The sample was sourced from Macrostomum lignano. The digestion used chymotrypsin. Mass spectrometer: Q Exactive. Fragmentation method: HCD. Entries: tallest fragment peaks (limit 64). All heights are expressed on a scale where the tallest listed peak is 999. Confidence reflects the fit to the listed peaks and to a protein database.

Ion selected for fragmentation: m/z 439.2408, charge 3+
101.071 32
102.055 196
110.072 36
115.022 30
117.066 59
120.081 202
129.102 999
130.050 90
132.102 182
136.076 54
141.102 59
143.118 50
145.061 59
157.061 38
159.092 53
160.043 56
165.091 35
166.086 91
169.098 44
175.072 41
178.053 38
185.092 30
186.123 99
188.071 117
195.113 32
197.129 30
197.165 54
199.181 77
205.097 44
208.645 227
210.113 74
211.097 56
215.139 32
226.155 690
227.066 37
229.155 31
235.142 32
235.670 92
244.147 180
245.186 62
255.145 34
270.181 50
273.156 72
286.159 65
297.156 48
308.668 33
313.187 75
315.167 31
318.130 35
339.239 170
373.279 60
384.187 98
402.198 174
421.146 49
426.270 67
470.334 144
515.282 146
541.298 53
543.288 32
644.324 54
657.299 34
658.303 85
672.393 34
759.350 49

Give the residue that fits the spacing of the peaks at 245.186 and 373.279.
Spacing 128.093 -> lysine (K), residue mass 128.095.

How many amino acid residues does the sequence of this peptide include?
12 amino acid residues.

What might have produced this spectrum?
SGKELEDSPKIL
Chance of being right: 0.99

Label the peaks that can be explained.
immonium E (102.06); y1 (132.10); b4 (402.20); PKI internal (339.24); b5 (515.28); y4 (470.33); b4-H2O (384.19); y4 2+ (235.67); SPK internal (313.19); b3 (273.16); SPKI internal (426.27); y2 (245.19); y3 (373.28); a2 (117.07); b2 (145.06); b6 (644.32); y5-H2O 2+ (270.18); b7 (759.35); GKE-H2O internal (297.16); b3-H2O (255.15); y6 (672.39); GKE internal (315.17)

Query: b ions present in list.
b2, b3, b4, b5, b6 and b7.